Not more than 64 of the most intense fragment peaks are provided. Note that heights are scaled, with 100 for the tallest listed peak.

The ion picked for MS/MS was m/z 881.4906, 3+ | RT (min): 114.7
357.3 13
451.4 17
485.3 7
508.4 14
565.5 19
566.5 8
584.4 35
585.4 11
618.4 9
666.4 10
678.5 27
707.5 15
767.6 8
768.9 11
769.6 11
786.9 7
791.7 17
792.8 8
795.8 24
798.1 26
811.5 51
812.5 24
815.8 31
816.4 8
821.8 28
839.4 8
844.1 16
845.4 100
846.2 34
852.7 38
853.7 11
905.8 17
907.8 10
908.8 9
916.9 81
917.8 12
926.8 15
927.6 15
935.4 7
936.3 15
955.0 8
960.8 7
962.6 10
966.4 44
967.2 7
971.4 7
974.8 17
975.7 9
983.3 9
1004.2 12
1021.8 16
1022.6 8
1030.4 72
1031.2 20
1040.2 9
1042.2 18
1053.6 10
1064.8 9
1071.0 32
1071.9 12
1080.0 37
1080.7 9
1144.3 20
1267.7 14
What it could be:
#1 (+42.01)-SQVQVQVQNPSAALSGSQILNK(+304.21) (near certain)
PTMs: acetylation on the N-terminus and a TMTpro tag on K22
From protein: Double-stranded RNA-binding protein Staufen homolog 1 (STAU1, O95793)
Position in protein: 2-23
Taxon: Homo sapiens
Precursor neutral mass: 2641.450 Da
Order not fixed by the main ion series: S1-V3, P10-Q18
Ions assigned: b3 at 357.3 | y1 at 451.4 | b4 at 485.3 | y2 at 565.5 | b5 at 584.4 | b5 M+1 at 585.4 | y3 at 678.5 | y4 at 791.7 | y4 M+1 at 792.8 | y13(2+) at 795.8 | b7 at 811.5 | b7 M+1 at 812.5 | y14(2+) at 852.7 | y15(2+) at 916.9 | b18(2+) at 926.8 | y16(2+) at 966.4 | b19(2+) at 983.3 | y17(2+) at 1030.4 | b9 at 1053.6 | y18(2+) at 1080.0

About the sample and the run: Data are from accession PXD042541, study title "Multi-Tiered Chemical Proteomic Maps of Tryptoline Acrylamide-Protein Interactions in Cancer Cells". Species of origin: Homo sapiens. Conditions of this sample: strain: Ramos; material: cells. Peptides were produced with trypsin as the protease. The peptide ions were fragmented by CID. MS2 resolution: low (0.5 m/z tolerance).